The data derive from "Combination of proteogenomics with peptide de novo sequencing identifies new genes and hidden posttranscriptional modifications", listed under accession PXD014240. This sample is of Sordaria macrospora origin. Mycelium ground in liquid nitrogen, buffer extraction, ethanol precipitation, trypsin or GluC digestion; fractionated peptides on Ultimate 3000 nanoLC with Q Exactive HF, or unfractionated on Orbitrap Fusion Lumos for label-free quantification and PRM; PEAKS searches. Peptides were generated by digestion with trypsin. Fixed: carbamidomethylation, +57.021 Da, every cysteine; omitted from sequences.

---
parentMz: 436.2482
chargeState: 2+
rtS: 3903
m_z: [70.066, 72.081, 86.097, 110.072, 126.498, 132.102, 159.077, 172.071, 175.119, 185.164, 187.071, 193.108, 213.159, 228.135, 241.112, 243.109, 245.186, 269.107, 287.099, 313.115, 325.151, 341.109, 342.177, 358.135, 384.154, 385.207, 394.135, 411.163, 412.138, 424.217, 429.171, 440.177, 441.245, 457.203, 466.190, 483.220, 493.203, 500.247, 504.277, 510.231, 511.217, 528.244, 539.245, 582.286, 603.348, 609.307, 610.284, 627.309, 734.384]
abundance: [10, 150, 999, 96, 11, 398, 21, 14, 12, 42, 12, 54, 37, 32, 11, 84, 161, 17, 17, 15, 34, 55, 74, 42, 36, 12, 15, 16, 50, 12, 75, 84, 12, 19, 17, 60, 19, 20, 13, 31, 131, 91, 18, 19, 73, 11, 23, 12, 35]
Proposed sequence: ADNGAVVLL (confidence 99%)
Molecular formula: C38H66N10O13
Calculated monoisotopic mass: 870.4811 Da
Bond coverage: 6 of 8
Source protein: Phosphoglycerate kinase (SMACR_03048, A0A8S8ZW14)
Position in protein: 111-119
Organism: Sordaria macrospora
Measured neutral mass: 870.482 Da
Specificity: one end was not made by the enzyme
Order taken from the database: A1-D2, N3-G4
Peak annotations: y(1) = 132.10; y(2) = 245.19; b(2) = 187.07; b(4) = 358.14; b(5) = 429.17; b(6) = 528.24; b(7) = 627.31; b(4)-NH3 = 341.11; b(5)-H2O = 411.16; b(6)-H2O = 510.23; b(6)-NH3 = 511.22; b(7)-NH3 = 610.28; a(2) = 159.08; a(6) = 500.25; int. NG = 172.07; int. VL-CO = 185.16; int. VL = 213.16; int. GAV = 228.14; int. NGA = 243.11; int. DNG = 287.10; int. NGAV = 342.18; Imm-V = 72.08; Imm-L/I = 86.10